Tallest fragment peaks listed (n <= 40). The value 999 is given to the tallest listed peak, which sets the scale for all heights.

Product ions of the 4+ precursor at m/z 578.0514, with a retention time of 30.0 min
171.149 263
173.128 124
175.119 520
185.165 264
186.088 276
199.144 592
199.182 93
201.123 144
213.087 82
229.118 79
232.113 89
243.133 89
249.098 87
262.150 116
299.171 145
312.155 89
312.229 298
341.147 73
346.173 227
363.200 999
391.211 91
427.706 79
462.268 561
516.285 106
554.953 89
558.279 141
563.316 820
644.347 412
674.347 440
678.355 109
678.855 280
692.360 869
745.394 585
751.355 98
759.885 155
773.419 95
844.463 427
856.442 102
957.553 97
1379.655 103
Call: NALKYEHKEIEYVETVTSR
Confidence: near certain
Molecular formula: C102H161N27O34 | Calculated mass: 2308.1699 Da | Precursor mass error: +2.8 ppm | Intensity explained: 56% | Bond coverage: 10 of 18 | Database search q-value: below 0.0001 | Species: Mus musculus | Order not fixed by the main ion series: N1-A2, K4-E11
Annotated peaks: internal TV-CO = 173.128; y1 = 175.119; b2 = 186.088; internal TV = 201.123; internal VE = 229.118; internal EI = 243.133; y2 = 262.150; b3 = 299.171; y3-NH3 = 346.173; y3 = 363.200; y4 = 462.268; y5 = 563.316; y6-H2O = 674.347; b11²⁺ = 678.355; y6 = 692.360; b12²⁺ = 759.885; y7-H2O = 773.419

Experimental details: The biological material was derived from Mus musculus. Sample details: strain: GAN-KP gastric cancer cells; material: extracellular vesicles from conditioned medium. Proteins were cut into peptides with trypsin. Instrument for these spectra: Q Exactive.